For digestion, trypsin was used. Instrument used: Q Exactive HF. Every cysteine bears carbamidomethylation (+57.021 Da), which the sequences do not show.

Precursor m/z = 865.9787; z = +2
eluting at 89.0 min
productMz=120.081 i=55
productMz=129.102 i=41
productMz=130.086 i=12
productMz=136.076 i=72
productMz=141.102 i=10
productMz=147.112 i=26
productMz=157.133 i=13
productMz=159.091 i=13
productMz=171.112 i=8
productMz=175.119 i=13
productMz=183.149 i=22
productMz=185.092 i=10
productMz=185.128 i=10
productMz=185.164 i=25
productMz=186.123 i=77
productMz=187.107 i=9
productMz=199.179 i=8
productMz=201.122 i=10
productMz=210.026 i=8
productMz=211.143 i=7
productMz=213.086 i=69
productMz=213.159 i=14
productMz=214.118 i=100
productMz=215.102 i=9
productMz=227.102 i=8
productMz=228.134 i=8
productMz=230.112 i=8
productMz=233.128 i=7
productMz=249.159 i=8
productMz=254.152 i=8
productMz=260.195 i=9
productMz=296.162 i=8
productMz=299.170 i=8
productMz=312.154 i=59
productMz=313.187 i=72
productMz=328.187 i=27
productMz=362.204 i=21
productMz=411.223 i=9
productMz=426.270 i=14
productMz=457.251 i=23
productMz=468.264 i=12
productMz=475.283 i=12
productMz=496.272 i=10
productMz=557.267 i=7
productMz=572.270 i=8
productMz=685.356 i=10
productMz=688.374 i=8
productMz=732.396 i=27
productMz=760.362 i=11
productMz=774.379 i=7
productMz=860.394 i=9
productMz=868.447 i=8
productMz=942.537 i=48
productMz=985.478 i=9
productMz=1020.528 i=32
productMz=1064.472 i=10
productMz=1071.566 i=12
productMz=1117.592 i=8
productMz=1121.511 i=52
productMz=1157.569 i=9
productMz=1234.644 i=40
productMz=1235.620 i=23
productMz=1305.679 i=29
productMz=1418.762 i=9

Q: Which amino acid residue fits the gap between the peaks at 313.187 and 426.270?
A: They sit 113.083 apart, and that matches leucine or isoleucine (L/I) (residue mass 113.084).

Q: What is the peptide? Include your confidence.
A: NVVIAYEPIWAIGTGK - high, 99%

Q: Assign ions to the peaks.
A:
- 214.118: b2
- 186.123: a2
- 313.187: b3
- 136.076: imm. Y
- 942.537: y9
- 129.102: y1-H2O
- 1234.644: y11
- 1305.679: y12
- 732.396: y7
- 147.112: y1
- 185.164: VI-CO internal
- 183.149: PI-CO internal
- 362.204: y4
- 213.159: VI internal
- 426.270: b4
- 157.133: IA-CO internal
- 159.091: imm. W
- 130.086: y1-NH3
- 475.283: y5
- 185.128: IA internal
- 187.107: y2-NH3
- 1418.762: y13
- 296.162: b3-NH3
- 227.102: EP internal
- 868.447: b8-H2O
- 171.112: IG internal
- 211.143: PI internal

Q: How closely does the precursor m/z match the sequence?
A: +1.5 ppm, based on a calculated m/z of 865.9774.

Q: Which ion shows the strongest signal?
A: mz=214.118; ion=b2; description=the first 2 residues (NV), charge 1+

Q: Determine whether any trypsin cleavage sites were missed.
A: There are none.